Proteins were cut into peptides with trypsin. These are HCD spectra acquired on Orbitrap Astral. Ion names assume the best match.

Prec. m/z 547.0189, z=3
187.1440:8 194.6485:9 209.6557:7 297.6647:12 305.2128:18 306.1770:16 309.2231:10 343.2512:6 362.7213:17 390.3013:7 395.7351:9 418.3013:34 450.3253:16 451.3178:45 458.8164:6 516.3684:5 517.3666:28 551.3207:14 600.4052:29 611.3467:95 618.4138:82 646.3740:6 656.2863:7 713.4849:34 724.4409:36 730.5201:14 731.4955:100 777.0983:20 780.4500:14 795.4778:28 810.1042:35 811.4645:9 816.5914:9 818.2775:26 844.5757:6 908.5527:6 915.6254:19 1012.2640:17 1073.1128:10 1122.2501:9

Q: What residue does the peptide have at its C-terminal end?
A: The residue is lysine (K).

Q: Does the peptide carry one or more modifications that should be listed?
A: Yes, the following: a TMTpro tag on the N-terminus, carbamidomethylation on C8 and a TMTpro tag on K9.

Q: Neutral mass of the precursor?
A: Taking the proton mass 1.00728 off the m/z and then multiplying by 3 gives 1638.035 Da.

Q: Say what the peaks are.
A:
  451.3178 y1
  611.3467 y2
  306.1770 y2^2
  724.4409 y3
  362.7213 y3^2
  795.4778 y4
  908.5527 y5
  418.3013 b1
  517.3666 b2
  618.4138 b3
  731.4955 b4
  844.5757 b5
  915.6254 b6
  297.6647 y2-17^2
  600.4052 b3-18
  713.4849 b4-18
  390.3013 a1
  816.5914 a5
  305.2128 tag ion

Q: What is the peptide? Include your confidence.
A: [+304.2071]-LVTLLALC[+57.0215]K[+304.2071]
Estimated confidence: very strong, 99%

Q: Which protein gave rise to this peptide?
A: Multimerin-2 (MMRN2, Q9H8L6), residues 65 to 73.

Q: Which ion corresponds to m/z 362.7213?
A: Assignment for m/z 362.7213: y3^2, i.e. the last 3 residues (LCK), charge 2+.

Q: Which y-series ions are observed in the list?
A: y1, y2, y3, y4 and y5.

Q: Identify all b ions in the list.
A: b1, b2, b3, b4, b5 and b6.